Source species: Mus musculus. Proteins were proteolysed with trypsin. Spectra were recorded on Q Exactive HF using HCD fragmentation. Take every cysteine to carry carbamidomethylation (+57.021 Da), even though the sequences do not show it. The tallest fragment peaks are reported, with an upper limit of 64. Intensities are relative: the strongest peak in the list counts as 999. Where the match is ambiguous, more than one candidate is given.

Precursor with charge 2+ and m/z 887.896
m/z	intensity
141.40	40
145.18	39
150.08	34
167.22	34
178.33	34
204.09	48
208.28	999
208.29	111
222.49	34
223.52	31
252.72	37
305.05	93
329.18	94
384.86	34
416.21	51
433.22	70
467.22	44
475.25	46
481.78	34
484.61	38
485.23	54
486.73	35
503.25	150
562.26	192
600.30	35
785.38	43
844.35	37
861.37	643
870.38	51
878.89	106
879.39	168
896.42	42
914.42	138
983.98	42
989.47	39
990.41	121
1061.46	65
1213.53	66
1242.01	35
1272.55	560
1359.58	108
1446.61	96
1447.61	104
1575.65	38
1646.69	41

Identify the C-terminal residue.
Arginine (R)

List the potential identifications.
KAESSPNAEPSDEGNSR 0.99

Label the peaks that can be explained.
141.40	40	unassigned
145.18	39	unassigned
150.08	34	unassigned
167.22	34	unassigned
178.33	34	unassigned
204.09	48	unassigned
208.28	999	unassigned
208.29	111	unassigned
222.49	34	unassigned
223.52	31	unassigned
252.72	37	unassigned
305.05	93	unassigned
329.18	94	b(3)
384.86	34	unassigned
416.21	51	b(4)
433.22	70	y(4)
467.22	44	unassigned
475.25	46	a(5)
481.78	34	unassigned
484.61	38	unassigned
485.23	54	b(5)-H2O
486.73	35	unassigned
503.25	150	b(5)
562.26	192	y(5)
600.30	35	b(6)
785.38	43	b(8)
844.35	37	y(8)-NH3
861.37	643	y(8)
870.38	51	unassigned
878.89	106	precursor-H2O++
879.39	168	precursor-NH3++
896.42	42	b(9)-H2O
914.42	138	b(9)
983.98	42	unassigned
989.47	39	unassigned
990.41	121	y(9)
1061.46	65	y(10)
1213.53	66	b(12)
1242.01	35	unassigned
1272.55	560	y(12)
1359.58	108	y(13)
1446.61	96	y(14)
1447.61	104	y(14) isotope
1575.65	38	y(15)
1646.69	41	y(16)

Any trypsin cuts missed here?
Cleavage did not occur after K1; the total is 1.